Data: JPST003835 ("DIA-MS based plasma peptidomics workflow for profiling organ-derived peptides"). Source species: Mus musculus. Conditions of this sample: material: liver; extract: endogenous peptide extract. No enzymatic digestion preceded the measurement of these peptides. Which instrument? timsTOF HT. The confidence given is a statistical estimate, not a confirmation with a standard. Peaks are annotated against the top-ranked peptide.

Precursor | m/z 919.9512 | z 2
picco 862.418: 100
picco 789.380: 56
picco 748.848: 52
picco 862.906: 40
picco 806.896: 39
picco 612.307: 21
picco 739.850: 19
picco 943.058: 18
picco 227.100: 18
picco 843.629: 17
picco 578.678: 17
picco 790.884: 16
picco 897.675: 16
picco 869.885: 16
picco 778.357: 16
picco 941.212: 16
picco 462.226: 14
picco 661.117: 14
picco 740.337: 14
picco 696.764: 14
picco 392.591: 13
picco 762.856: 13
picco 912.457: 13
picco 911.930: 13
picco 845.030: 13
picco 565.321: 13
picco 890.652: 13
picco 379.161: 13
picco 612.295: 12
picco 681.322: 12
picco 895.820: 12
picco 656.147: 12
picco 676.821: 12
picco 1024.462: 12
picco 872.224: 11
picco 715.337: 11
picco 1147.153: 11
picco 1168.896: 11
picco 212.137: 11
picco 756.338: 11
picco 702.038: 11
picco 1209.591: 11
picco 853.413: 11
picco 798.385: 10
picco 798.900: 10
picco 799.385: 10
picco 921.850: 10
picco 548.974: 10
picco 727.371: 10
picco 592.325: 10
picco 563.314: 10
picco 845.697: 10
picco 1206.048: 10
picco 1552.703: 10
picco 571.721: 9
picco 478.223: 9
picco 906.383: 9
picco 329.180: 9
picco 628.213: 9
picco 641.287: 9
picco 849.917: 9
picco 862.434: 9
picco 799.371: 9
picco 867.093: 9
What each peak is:
727.371 → y7
681.322 → y12++
762.856 → y13++ +Y
478.223 → b5
1209.591 → b11
748.848 → b14++ +EGT
798.385 → b15++ +V
862.418 → b16++ +Q
227.100 → y2-NH3
612.295 → y6-H2O
739.850 → b14-H2O++
740.337 → b14-NH3++
789.380 → b15-H2O++
853.413 → b16-H2O++
329.180 → int. TVQ
Putative IDs:
  AVGSYIYDKDPEGTVQP (prob. 0.90)
Chemical formula: C82H123N19O29
Precursor error: +7.8 ppm
Backbone bonds with an ion: 7 of 16
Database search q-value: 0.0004
Protein match: Cysteine-rich protein 2 (Crip2, Q9DCT8)
Protein positions: 192-208
Taxon: Mus musculus
Neutral mass: 1837.888 Da
Residues the ladder does not order: A1-S4, I6-D10, E12-T14